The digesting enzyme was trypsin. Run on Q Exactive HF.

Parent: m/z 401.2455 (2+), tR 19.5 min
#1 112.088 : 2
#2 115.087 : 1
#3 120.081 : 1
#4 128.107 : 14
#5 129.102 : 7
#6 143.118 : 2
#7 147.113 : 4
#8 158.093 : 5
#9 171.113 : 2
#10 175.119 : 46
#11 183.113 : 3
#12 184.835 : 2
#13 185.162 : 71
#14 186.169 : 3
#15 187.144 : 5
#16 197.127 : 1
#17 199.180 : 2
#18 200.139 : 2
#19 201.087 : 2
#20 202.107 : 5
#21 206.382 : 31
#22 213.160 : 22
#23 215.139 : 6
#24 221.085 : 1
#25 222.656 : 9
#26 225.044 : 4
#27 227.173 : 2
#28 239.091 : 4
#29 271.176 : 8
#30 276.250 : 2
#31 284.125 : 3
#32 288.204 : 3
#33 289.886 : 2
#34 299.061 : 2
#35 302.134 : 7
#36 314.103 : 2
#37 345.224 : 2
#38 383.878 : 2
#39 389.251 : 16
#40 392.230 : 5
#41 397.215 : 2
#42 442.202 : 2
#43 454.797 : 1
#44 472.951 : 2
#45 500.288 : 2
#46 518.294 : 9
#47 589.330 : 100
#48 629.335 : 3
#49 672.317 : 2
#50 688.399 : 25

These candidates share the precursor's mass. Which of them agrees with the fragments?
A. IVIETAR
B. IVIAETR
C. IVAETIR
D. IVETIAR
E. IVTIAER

C: IVAETIR. Looking at matched b and y ions, we get 4 for A, 4 for B, 7 for C, 4 for D and 4 for E.

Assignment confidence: 0.99
Ions assigned:
* 112.088 = imm. R-17
* 143.118 = VA-28 internal
* 158.093 = y1-17
* 171.113 = VA internal
* 175.119 = y1
* 185.162 = a2
* 187.144 = TI-28 internal
* 197.127 = TI-18 internal
* 201.087 = AE internal
* 213.160 = b2
* 215.139 = TI internal
* 271.176 = y2-17
* 284.125 = AET-18 internal
* 288.204 = y2
* 302.134 = AET internal
* 389.251 = y3
* 500.288 = y4-18
* 518.294 = y4
* 589.330 = y5
* 688.399 = y6